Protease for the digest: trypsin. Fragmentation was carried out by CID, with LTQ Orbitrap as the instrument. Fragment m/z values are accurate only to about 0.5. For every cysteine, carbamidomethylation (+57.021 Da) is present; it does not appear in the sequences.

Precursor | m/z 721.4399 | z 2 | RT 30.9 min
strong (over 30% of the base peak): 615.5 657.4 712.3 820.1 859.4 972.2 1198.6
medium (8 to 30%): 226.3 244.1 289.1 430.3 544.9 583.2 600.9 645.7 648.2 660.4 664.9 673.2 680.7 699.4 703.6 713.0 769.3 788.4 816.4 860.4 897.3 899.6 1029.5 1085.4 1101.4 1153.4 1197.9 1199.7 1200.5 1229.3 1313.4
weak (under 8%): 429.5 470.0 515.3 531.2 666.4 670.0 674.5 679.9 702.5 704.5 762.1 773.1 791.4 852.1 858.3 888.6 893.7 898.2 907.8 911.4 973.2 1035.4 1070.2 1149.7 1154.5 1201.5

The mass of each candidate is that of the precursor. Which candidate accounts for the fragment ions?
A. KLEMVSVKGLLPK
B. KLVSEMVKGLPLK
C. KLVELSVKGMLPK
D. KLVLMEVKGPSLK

KLVELSVKGMLPK, choice C. Match counts for b and y ions: 10 for A, 9 for B, 19 for C and 7 for D.

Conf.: good, 90%
Labelled peaks:
b11 1198.6
precursor-18(2+) 712.3
y12(2+) 657.4
y8 859.4
y10 1101.4
y11(2+) 600.9
b10 1085.4
b7 769.3
y11 1200.5
y6 673.2
b5 583.2
b11 iso1 1199.7
y2 244.1
b8 897.3
y8 iso1 860.4
y8(2+) 430.3
b8 iso1 898.2
y11 iso1 1201.5